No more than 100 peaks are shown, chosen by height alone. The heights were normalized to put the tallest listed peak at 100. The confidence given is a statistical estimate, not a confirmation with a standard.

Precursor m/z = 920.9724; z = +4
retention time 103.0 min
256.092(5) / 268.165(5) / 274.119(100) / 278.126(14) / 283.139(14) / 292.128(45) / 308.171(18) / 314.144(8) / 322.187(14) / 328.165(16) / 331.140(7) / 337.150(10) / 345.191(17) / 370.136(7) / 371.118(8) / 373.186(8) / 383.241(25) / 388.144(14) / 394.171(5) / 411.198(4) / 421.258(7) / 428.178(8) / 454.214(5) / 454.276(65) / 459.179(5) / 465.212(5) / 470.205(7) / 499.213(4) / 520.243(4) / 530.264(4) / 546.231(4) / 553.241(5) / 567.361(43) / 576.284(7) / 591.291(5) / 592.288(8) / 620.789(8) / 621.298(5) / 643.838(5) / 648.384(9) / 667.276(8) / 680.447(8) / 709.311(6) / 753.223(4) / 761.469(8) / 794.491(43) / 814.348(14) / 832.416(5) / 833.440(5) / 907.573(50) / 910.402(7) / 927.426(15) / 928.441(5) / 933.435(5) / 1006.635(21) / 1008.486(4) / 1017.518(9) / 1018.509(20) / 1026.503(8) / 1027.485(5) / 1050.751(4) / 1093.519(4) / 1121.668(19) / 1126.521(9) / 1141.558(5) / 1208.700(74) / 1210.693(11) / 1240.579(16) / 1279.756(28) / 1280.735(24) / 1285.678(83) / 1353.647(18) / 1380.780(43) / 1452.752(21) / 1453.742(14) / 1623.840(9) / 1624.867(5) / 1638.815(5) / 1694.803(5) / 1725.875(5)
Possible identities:
1. GFSVGGAQISEQHANFIVNTGDATASDVLNLIAHVK (0.90)
Modifications: none
Elemental formula: C161H254N46O53
Calculated mass: 3679.8594 Da
Error: +0.3 ppm
Protein match: UDP-N-acetylenolpyruvoylglucosamine reductase (murB, A0A0B6AP97)
Species: Priestia megaterium
Assignments:
383.241	y3 +HVK
454.276	y4 +A
567.361	y5 +I
680.447	y6 +L
794.491	y7 +N
907.573	y8 +L
1006.635	y9 +V
1121.668	y10 +D
1208.700	y11 +S
1279.756	y12 +A
1380.780	y13 +T
1623.840	y16 +GDA
292.128	b3 +GFS
576.284	b7
274.119	b3-H2O
373.186	b4-H2O
308.171	internal AHV
314.144	internal GGAQ
322.187	internal IAH
388.144	internal NTGD
421.258	internal IAHV

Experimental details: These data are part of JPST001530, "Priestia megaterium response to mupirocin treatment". The biological material was derived from Priestia megaterium NBRC 15308 = ATCC 14581. Experimental condition: strain: NBRC 15308 (ATCC 14581). The proteins underwent trypsin digestion. Measured on Q Exactive.